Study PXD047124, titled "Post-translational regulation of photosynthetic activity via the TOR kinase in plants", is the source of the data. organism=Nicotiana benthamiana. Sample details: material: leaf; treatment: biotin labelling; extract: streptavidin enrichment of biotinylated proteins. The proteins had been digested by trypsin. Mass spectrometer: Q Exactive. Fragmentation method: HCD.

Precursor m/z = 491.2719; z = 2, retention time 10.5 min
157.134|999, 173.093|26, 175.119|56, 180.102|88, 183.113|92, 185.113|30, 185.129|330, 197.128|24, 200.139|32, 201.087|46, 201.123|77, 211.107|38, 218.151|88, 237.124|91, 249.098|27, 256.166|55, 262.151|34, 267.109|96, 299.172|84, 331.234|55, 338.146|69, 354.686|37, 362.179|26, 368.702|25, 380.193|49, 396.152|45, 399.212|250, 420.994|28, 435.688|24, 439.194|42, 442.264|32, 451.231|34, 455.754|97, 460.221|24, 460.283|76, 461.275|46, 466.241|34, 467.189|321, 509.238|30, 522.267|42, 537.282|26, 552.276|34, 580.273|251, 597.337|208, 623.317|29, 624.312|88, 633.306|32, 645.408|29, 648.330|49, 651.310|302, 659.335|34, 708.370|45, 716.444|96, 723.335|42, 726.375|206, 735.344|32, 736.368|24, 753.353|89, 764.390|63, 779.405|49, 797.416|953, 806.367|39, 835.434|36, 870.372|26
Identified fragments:
218.151,y2+ +AK
331.234,y3+ +I
597.337,y5+ +HE
299.172,y5++
726.375,y6+ +E
797.416,y7+ +A
399.212,y7++
455.754,y8++ +I
185.129,b2+ +AI
256.166,b3+ +A
522.267,b5+ +EH
651.310,b6+ +E
764.390,b7+ +I
835.434,b8+ +A
200.139,y2-H2O+
201.123,y2-NH3+
442.264,y4-H2O+
708.370,y6-H2O+
354.686,y6-H2O++
779.405,y7-H2O+
633.306,b6-H2O+
157.134,a2+
623.317,a6+
173.093,int(AE-CO)
201.087,int(AE)
249.098,int(EH-H2O)
267.109,int(EH)
338.146,int(AEH)
380.193,int(HEI)
396.152,int(EHE)
451.231,int(IAEH)
467.189,int(AEHE)
509.238,int(EHEI)
Top hit: AIAEHEIAK (0.99)
Modified residues: none
Monoisotopic mass: 980.5291 Da
Mass error: +0.2 ppm
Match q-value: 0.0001
Precursor neutral mass: 980.529 Da